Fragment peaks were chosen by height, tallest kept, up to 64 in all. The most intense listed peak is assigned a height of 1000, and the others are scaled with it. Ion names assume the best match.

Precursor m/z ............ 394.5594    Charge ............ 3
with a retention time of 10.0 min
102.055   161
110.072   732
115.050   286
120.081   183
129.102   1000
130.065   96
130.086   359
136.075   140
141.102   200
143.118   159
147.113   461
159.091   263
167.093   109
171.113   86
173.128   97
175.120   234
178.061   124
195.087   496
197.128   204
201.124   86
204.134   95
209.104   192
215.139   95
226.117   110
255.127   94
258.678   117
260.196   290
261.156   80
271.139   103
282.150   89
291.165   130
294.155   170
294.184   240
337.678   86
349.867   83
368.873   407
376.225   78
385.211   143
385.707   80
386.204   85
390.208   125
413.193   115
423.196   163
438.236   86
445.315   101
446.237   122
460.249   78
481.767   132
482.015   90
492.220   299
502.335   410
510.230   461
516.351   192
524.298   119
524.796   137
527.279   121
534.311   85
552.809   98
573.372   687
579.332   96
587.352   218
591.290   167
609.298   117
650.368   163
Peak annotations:
mz,ion
129.102,y1-H2O
110.072,Imm-H
573.372,y4
195.087,b2
147.113,y1
510.230,b5
502.335,y3
130.086,y1-NH3
492.220,b5-H2O
260.196,y2
294.155,b3
591.290,b6-H2O
423.196,b4
102.055,Imm-E
609.298,b6
167.093,a2
Rank 1: GHVESVAK(gg)LK
Estimated confidence: 99%
Calculated mass: 1180.6564 Da; Share of listed intensity explained: 48%; Order not fixed by the main ion series: G1-H2

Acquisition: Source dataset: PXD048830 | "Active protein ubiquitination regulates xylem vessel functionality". The sample analysed here came from Arabidopsis thaliana. Sample conditions: material: seedling; treatment: dexamethasone (DEX); dose: 10 uM; time: 6 h; medium: Murashige and Skoog medium; extract: ubiquitin remnant (K-ε-GG) peptide immunoprecipitation. Peptides were produced with trypsin as the protease. Instrument: Q Exactive Plus (fragmentation by HCD).